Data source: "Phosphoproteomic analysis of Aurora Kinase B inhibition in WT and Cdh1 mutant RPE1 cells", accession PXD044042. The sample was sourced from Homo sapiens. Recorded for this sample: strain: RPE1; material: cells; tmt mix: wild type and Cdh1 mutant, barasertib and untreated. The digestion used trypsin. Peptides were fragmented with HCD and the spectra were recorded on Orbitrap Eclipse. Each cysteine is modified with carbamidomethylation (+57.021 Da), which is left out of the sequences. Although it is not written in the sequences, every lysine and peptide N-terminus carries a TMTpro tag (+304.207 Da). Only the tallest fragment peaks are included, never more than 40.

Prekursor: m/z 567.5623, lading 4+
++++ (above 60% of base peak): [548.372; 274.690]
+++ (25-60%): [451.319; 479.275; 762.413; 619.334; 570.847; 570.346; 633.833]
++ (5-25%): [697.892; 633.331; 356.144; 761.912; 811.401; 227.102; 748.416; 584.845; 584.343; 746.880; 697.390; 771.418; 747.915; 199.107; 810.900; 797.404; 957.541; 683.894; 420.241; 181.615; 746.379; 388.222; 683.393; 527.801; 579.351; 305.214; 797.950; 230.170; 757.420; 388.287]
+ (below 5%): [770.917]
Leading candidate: DAQRLS(ph)PIPEEVPK (prob. 99%)
Molecular formula: C85[13C]14H166N21[15N]4O32P | Protein match: Remodeling and spacing factor 1 (RSF1, Q96T23) | Measured neutral mass: 2266.220 Da | Order not shown by the fragments: A2-Q3, L5-I8, P9-E10
Peaks accounted for: y2 (548.372), y2 2+ (274.690), y1 (451.319), b6-H3PO4 2+ (479.275), b3 (619.334), b8 2+ isotope (633.833), b8 2+ (633.331), PEE internal (356.144), b11-H3PO4 2+ (761.912), PE internal (227.102), b8-H3PO4 2+ isotope (584.845), b8-H3PO4 2+ (584.343), b10-H3PO4 2+ (697.390), PE-CO internal (199.107), b11 2+ (810.900), b6-H3PO4 (957.541), b1 (420.241), b10 2+ (746.379), b4 2+ (388.222), b7-H3PO4 2+ (527.801), cleaved tag (305.214), b4-H2O (757.420)